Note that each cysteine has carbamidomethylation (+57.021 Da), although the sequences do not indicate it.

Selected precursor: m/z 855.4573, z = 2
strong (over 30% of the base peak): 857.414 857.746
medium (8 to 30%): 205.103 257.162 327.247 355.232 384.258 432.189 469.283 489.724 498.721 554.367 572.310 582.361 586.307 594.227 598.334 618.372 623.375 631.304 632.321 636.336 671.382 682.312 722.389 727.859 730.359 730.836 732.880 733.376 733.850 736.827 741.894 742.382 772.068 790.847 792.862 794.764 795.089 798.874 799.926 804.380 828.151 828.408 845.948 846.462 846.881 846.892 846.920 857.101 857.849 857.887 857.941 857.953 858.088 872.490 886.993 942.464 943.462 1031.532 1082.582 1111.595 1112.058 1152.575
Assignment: IGALNLSVNGNFSYIK, fairly confident
Modified residues: none; Chemical formula: C78H124N20O23; Explained intensity: 10%; Backbone bonds with an ion: 4 of 15; Measured neutral mass: 1708.900 Da
Peak assignments:
582.361 → b6
469.283 → b5
846.462 → prec-H2O++
554.367 → a6
942.464 → y8
355.232 → b4

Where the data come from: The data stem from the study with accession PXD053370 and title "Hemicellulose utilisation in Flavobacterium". Organism of origin: Flavobacterium sp. F52. Experimental condition: strain: DSM2064 (UW101); material: whole cells; medium: minimal A medium with xyloglucan. Proteolysis was carried out with trypsin. Which instrument? Orbitrap Fusion.